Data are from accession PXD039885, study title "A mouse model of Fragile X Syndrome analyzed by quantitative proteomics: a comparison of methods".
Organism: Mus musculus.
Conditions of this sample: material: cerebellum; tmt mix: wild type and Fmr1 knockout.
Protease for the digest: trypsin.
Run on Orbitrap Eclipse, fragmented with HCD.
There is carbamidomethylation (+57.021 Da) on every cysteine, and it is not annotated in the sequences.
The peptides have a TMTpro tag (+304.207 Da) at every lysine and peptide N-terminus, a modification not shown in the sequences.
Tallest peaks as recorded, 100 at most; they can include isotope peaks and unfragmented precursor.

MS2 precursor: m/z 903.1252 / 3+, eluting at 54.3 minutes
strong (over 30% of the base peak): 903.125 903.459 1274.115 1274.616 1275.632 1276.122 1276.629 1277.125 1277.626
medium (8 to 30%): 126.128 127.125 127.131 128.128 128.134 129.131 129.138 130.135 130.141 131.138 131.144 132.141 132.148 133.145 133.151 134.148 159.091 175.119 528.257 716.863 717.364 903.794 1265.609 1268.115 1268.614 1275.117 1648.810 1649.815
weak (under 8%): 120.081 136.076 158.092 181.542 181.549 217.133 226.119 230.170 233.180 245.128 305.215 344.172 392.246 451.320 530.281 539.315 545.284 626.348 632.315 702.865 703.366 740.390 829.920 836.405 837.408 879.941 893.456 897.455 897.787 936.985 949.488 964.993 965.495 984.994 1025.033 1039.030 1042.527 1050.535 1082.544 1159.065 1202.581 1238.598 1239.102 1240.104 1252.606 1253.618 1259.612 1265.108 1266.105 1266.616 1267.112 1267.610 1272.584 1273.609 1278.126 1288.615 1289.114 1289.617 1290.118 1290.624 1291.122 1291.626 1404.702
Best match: SFSNYRPFEPQTLGFSPSWR - near certain
Modified residues: only the fixed ones; Molecular formula: C120[13C]7H180N30[15N]2O34; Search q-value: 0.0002; Protein: Selenide, water dikinase 2 (Sephs2, P97364); Protein positions: 34-53; Measured neutral mass: 2706.354 Da
Explained peaks: 175.119 = y1; 545.284 = y4; 632.315 = y5; 836.405 = y7; 949.488 = y8; 1050.535 = y9; 1404.702 = y12; 1648.810 = y14; 392.246 = b1; 539.315 = b2; 626.348 = b3; 740.390 = b4; 530.281 = b6^2; 716.863 = b9^2; 879.941 = b12^2; 964.993 = b14^2; 158.092 = y1-17; 344.172 = y2-17; 528.257 = y4-17; 1042.527 = b6-17; 897.455 = prec-17^3; 903.125 = prec^3; 217.133 = internal PF-28; 226.119 = internal PQ; 245.128 = internal PF; 120.081 = imm F; 136.076 = imm Y; 159.091 = imm W; 305.215 = intact tag; 126.128 = reporter; 127.125 = reporter; 127.131 = reporter; 128.128 = reporter; 128.134 = reporter; 129.131 = reporter; 129.138 = reporter; 130.135 = reporter; 130.141 = reporter; 131.138 = reporter; 131.144 = reporter; 132.141 = reporter; 132.148 = reporter; 133.145 = reporter; 133.151 = reporter; 134.148 = reporter; 717.364 = b9^2 iso1; 837.408 = y7 iso1; 897.787 = prec-17^3 iso1; 903.459 = prec^3 iso1; 903.794 = prec^3 iso2; 965.495 = b14^2 iso1; 1649.815 = y14 iso1